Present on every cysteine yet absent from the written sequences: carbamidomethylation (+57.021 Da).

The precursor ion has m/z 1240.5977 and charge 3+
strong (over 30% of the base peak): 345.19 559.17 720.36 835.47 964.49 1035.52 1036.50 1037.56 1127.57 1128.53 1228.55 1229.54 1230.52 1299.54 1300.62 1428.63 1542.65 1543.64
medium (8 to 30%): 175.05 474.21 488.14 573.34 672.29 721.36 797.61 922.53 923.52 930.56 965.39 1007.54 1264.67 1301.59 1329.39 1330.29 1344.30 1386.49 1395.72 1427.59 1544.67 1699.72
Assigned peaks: 175.05 y1 | 345.19 y3 | 474.21 y4 | 573.34 y5 | 720.36 y6 | 835.47 y7 | 964.49 y8 | 1127.57 y9 | 1228.55 y10 | 1299.54 y11 | 1427.59 y12 | 1542.65 y13 | 672.29 y17³⁺ | 922.53 b7 | 1035.52 b8 | 797.61 b13²⁺ | 1007.54 y17²⁺ or a8 | 721.36 y6 isotope | 923.52 b7 isotope | 965.39 y8 isotope | 1036.50 b8 isotope | 1128.53 y9 isotope | 1229.54 y10 isotope | 1300.62 y11 isotope | 1428.63 y12 isotope
Proposed peptides:
  KIEFEQFLPMMQAISNNK[Formyl]DQATYEDFVEGLR (0.70)
  KIEFEQFLPMMQAIS[Formyl]NNKDQATYEDFVEGLR (0.15)
Same sequence; the site is what is uncertain.
Protein: Myosin light chain 1/3, skeletal muscle isoform (MYL1, P05976)

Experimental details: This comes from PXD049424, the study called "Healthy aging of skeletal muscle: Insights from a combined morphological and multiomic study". The material is from Homo sapiens. Experimental condition: material: skeletal muscle biopsy; clinical group: healthy (no neuromuscular disorder); extract: whole tissue protein lysate, tryptic digest. Digest: trypsin. Acquired on Orbitrap Fusion Lumos with HCD. Low-resolution MS/MS; allow 0.5 m/z on fragment masses.